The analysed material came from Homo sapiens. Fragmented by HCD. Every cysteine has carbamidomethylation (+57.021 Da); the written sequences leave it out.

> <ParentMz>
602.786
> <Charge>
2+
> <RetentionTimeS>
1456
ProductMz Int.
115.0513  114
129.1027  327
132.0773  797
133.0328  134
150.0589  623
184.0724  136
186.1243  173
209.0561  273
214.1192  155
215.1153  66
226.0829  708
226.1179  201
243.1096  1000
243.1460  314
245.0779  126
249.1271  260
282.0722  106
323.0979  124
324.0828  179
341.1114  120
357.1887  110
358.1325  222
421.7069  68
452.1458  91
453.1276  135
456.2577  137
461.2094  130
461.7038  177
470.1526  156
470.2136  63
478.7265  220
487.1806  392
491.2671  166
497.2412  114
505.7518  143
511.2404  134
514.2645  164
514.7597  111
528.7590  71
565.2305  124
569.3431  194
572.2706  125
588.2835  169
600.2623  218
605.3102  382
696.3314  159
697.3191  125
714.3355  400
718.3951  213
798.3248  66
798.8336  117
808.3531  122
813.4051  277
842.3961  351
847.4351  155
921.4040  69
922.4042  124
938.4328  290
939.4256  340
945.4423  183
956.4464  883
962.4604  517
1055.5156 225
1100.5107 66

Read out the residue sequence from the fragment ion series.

Converting the precursor at m/z 602.786 (2+) to neutral mass gives 1203.557 Da.

y ions in order from the C-terminus, measured from water plus a proton (19.018):
y1 150.0589: +131.0411 = M
y2 249.1271: +99.0682 = V
y4 491.2671: +242.1400 = maybe E + L/I, or K + N; order not shown
y5 605.3102: +114.0431 = N
y6 718.3951: +113.0849 = L/I
y7 847.4351: +129.0400 = E
y8 962.4604: +115.0253 = D
From the end of the y ladder to the whole peptide (MH+): 242.10 = maybe N + Q; order not shown

b-ion ladder, read starting at the N-terminus, from a single proton (1.007):
b2 243.1096: +242.1023 = maybe N + Q; order not shown
b3 358.1325: +115.0229 = D
b4 487.1806: +129.0481 = E
b5 600.2623: +113.0817 = L/I
b7 842.3961: +242.1338 = maybe E + L/I, or K + N; order not shown
b8 956.4464: +114.0503 = N
b9 1055.5156: +99.0692 = V
Gap between the last b ion and the whole peptide (MH+, less water): 131.04 = M

Joining the ladders at b 842.3961 and y 491.2671: 128.09 = K

Partial sequence: [242.1023 Da]DELNKNVM. Mass does not tell L from I, so L stands for either.

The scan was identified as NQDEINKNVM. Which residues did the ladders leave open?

242.1023: NQ, 242.102 by calculation
Calculated mass 1203.555 Da; observed 1203.557 Da.

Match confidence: 99%
Ion assignments:
150.0589  y(1)
186.1243  internal NV-CO
214.1192  internal NV
215.1153  a(2)
226.0829  b(2)-NH3
243.1096  b(2)
243.1460  internal NK
245.0779  internal DE
249.1271  y(2)
341.1114  b(3)-NH3
357.1887  internal NKN
358.1325  b(3)
421.7069  b(7)^2
456.2577  internal NKNV
470.1526  b(4)-NH3
470.2136  b(8)-NH3^2
478.7265  b(8)^2
487.1806  b(4)
491.2671  y(4)
572.2706  a(5)
588.2835  y(5)-NH3
600.2623  b(5)
605.3102  y(5)
718.3951  y(6)
842.3961  b(7)
847.4351  y(7)
938.4328  b(8)-H2O
939.4256  b(8)-NH3
945.4423  y(8)-NH3
956.4464  b(8)
962.4604  y(8)
1055.5156  b(9)